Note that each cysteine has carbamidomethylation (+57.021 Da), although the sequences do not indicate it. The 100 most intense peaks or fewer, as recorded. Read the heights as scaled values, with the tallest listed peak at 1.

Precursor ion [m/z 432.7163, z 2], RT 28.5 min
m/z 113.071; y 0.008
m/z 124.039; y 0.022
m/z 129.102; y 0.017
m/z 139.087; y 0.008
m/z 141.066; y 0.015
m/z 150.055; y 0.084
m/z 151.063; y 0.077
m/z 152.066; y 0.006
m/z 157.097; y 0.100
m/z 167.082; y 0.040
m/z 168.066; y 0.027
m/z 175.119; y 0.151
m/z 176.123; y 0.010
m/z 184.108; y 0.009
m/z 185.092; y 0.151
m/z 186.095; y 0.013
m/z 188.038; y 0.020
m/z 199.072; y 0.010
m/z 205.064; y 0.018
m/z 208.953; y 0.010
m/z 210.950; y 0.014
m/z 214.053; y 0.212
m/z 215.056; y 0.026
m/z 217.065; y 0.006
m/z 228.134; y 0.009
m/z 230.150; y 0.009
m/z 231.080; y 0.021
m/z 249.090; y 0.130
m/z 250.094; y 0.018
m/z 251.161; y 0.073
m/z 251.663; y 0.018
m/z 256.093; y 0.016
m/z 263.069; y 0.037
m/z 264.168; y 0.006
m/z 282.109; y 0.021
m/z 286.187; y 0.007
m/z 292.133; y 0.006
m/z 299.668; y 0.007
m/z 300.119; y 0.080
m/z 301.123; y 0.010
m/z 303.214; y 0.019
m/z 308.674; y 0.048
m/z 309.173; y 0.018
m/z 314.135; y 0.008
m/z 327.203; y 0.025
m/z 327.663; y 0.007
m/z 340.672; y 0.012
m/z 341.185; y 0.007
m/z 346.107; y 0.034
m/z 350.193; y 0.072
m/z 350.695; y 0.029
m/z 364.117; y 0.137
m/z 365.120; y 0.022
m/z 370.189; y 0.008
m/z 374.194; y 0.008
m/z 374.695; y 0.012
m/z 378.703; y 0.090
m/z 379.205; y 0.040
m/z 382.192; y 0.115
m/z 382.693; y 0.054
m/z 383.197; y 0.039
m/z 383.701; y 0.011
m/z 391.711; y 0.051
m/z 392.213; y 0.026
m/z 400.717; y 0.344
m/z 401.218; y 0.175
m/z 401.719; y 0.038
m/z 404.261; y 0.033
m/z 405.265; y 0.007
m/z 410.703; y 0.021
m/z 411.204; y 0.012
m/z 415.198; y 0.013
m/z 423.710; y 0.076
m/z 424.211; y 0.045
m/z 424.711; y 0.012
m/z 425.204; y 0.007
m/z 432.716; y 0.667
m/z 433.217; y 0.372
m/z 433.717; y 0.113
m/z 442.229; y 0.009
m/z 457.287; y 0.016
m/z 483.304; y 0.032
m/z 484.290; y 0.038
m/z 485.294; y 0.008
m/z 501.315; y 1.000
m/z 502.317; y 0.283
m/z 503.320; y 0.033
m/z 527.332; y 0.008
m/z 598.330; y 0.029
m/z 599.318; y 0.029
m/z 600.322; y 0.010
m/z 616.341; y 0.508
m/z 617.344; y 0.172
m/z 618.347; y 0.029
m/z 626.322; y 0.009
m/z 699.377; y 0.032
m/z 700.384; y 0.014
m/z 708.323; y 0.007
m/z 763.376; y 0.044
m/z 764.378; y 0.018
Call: TM(+15.99)DPTKR
Confidence: 99%
Other contenders: -
Mods: oxidation on M2
Bond coverage: 6 of 6
From protein: Cyclin-dependent kinase 19 (CDK19, Q9BWU1)
Observed mass: 863.418 Da
Order not fixed by the main ion series: none
Ions assigned:
- y(1), 175.119
- y(1) M+1, 176.123
- b(2)-CH4SO, 185.092
- b(2)-CH4SO M+1, 186.095
- TK internal, 230.150
- b(2)-H2O, 231.080
- b(2), 249.090
- b(2) M+1, 250.094
- y(4)^2, 251.161
- y(4)^2 M+1, 251.663
- M(+15.99)D internal, 263.069
- y(2)-NH3, 286.187
- y(5)-H2O^2, 299.668
- b(3)-CH4SO, 300.119
- b(3)-CH4SO M+1, 301.123
- y(2), 303.214
- y(5)^2, 308.674
- y(5)^2 M+1, 309.173
- DPT internal, 314.135
- PTK internal, 327.203
- b(3)-H2O, 346.107
- y(6)-CH4SO^2, 350.193
- y(6)-CH4SO^2 M+1, 350.695
- b(3), 364.117
- b(3) M+1, 365.120
- y(6)^2, 382.192
- y(6)^2 M+1, 382.693
- y(6)^2 M+2, 383.197
- y(6)^2 M+3, 383.701
- precursor-CH4SO^2, 400.717
- precursor-CH4SO^2 M+1, 401.218
- precursor-CH4SO^2 M+2, 401.719
- y(3), 404.261
- y(3) M+1, 405.265
- precursor-H2O^2, 423.710
- precursor-H2O^2 M+1, 424.211
- precursor-H2O^2 M+2, 424.711
- precursor^2, 432.716
- precursor^2 M+1, 433.217
- precursor^2 M+2, 433.717
- DPTK internal, 442.229
- y(4)-H2O, 483.304
- y(4)-NH3, 484.290
- y(4)-NH3 M+1, 485.294
- y(4), 501.315
- y(4) M+1, 502.317
- y(4) M+2, 503.320
- y(5)-H2O, 598.330
- y(5)-NH3, 599.318
- y(5)-NH3 M+1, 600.322
- y(5), 616.341
- y(5) M+1, 617.344
- y(5) M+2, 618.347
- y(6)-CH4SO, 699.377
- y(6)-CH4SO M+1, 700.384
- y(6), 763.376
- y(6) M+1, 764.378

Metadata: The sample was taken from Homo sapiens. MS2 fragmentation method: HCD.